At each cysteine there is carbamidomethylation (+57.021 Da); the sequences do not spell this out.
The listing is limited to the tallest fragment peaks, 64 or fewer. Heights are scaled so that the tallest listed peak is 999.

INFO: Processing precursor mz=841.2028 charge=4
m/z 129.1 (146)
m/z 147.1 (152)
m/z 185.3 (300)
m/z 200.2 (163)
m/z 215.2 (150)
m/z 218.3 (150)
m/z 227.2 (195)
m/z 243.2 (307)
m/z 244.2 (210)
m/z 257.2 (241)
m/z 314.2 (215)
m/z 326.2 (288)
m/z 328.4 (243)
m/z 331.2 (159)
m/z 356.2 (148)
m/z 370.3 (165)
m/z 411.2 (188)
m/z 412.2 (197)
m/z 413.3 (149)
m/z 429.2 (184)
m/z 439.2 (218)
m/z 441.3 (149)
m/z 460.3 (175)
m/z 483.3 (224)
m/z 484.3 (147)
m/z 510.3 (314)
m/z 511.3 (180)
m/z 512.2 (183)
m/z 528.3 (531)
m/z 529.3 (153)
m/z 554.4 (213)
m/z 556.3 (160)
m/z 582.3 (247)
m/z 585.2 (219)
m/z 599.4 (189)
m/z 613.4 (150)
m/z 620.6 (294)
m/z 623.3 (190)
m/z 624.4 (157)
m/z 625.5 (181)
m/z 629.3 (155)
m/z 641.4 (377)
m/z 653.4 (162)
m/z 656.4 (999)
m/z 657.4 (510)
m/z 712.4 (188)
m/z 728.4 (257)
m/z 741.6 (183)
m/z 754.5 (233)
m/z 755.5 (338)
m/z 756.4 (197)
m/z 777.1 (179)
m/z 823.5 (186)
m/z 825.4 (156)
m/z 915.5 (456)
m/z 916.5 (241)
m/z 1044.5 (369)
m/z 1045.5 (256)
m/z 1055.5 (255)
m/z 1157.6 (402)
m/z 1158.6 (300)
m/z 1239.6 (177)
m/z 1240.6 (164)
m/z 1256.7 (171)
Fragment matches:
y1 +K 147.1
y2 +A 218.3
y3 +L 331.2
y4 +E 460.3
y6 +PV 656.4
y7 +V 755.5
y8 +C 915.5
y9 +E 1044.5
y10 +L 1157.6
y11 +V 1256.7
b5 429.2
b6 +V 528.3
b7 +L 641.4
b8 +L 754.5
b11 +DDA 1055.5
b13 +LA 1239.6
b16^2+ +LEA 777.1
y1-H2O 129.1
y3-NH3 314.2
b5-H2O 411.2
b6-H2O 510.3
b7-H2O 623.3
a7 613.4
b6 isotope 529.3
y6 isotope 657.4
y7 isotope 756.4
y8 isotope 916.5
y9 isotope 1045.5
y10 isotope 1158.6
b13 isotope 1240.6
Plausible peptides:
1. GDAGQVLLDDALALEAAGAQLLVLECVPVELAK [0.99]
Modifications: only the fixed ones
Elemental formula: C148H249N37O49S
Calculated monoisotopic mass: 3360.7851 Da
Precursor error: -0.9 ppm
Share of listed intensity explained: 55%
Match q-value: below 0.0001
Measured neutral mass: 3360.782 Da
Order not fixed by the main ion series: G1-Q5, D9-A11, L12-A13, L14-A16, A17-L22, P28-V29

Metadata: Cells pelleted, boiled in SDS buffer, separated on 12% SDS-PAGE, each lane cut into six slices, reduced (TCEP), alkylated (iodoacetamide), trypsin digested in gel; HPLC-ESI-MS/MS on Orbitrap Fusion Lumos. Conditions of this sample: organism: Salmonella enterica serovar Typhimurium; material: cells; medium: M9CA medium with glucose. The protein sample was treated with trypsin for digestion. Note that the instrument was Orbitrap Fusion Lumos. Fragment masses are of low resolution, good to about 0.5 m/z.